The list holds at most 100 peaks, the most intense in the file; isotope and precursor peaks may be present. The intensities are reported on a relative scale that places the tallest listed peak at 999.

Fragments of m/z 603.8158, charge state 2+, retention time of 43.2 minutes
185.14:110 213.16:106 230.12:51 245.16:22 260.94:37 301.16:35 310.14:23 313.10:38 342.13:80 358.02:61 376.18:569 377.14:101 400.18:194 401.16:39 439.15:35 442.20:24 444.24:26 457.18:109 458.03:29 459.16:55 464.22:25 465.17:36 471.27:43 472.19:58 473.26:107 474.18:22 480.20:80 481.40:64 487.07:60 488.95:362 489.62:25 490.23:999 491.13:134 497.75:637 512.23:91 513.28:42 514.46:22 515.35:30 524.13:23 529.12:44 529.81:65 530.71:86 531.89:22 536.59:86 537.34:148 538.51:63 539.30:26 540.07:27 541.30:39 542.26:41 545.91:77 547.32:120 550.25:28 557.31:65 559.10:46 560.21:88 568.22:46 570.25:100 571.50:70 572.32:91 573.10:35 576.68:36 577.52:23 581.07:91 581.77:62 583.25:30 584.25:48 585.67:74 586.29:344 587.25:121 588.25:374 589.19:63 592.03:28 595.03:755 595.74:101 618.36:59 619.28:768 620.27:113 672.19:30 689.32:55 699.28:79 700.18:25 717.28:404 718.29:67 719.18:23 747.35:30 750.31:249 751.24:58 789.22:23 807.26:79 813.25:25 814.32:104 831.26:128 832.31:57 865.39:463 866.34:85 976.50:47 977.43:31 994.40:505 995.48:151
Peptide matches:
#1 (ac)-LSVDMENK(tmt) | high, 98%
Mods: acetylation on the N-terminus and a TMT 6/10/11-plex tag on K8
Error: +0.5 ppm
Matched intensity: 53%
Backbone bonds with an ion: 5 of 7
From protein: Sterile alpha motif domain-containing protein 13 (SAMD13, Q5VXD3)
Position in protein: 22-29
Species: Homo sapiens
Neutral mass: 1205.617 Da
Order taken from the database: L1-V3
Annotated peaks: b3 at 342.13; y1 at 376.18; y1 iso1 at 377.14; b4-H2O at 439.15; b4 at 457.18; b4 iso1 at 458.03; y2-H2O at 472.19; y2-NH3 at 473.26; y2-NH3 iso1 at 474.18; y2 at 490.23; y2 iso1 at 491.13; a5 at 560.21; b5-H2O at 570.25; b5 at 588.25; b5 iso1 at 589.19; precursor-H2O²⁺ at 595.03; y3 at 619.28; y3 iso1 at 620.27; b6-H2O at 699.28; b6-H2O iso1 at 700.18; b6 at 717.28; b6 iso1 at 718.29; y4 at 750.31; y4 iso1 at 751.24; b7-H2O at 813.25; b7-NH3 at 814.32; b7 at 831.26; b7 iso1 at 832.31; y5 at 865.39; y5 iso1 at 866.34

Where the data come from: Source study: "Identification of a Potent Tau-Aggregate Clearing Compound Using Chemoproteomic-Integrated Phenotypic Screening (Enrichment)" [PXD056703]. The biological material was derived from Homo sapiens. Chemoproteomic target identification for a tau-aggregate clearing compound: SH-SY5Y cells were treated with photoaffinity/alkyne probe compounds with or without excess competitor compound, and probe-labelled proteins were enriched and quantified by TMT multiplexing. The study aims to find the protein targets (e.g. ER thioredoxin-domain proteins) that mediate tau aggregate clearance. Experimental condition: strain: SH-SY5Y; material: cell lysate; extract: streptavidin enrichment of probe-labelled proteins. For digestion, trypsin was used. MS instrument: Orbitrap Fusion Lumos | fragmentation: CID. Fragments were measured at unit resolution, so match them within 0.5 m/z.